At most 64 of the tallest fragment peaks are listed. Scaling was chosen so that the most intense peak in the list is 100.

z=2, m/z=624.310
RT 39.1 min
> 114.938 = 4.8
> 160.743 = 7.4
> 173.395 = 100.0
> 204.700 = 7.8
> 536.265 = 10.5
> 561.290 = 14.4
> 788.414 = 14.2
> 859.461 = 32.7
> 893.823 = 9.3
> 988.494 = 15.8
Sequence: ASTEANIEVADK
How sure: probable
Mods: none; Monoisotopic mass: 1246.6041 Da; Backbone bonds with an ion: 4 of 11; Neutral mass: 1246.605 Da
Labelled peaks:
561.290 y5
788.414 y7 +NI
859.461 y8 +A
988.494 y9 +E
536.265 y10-H2O 2+

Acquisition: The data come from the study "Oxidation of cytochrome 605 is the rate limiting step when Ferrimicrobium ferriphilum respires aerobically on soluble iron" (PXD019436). Species sampled: Ferrimicrobium acidiphilum DSM 19497. Sample details: run type: fraction series; strain: DSM 19497; material: cells; fraction: basic reverse phase fraction 12. The digest was prepared with trypsin. Which instrument and fragmentation? Orbitrap Fusion and HCD.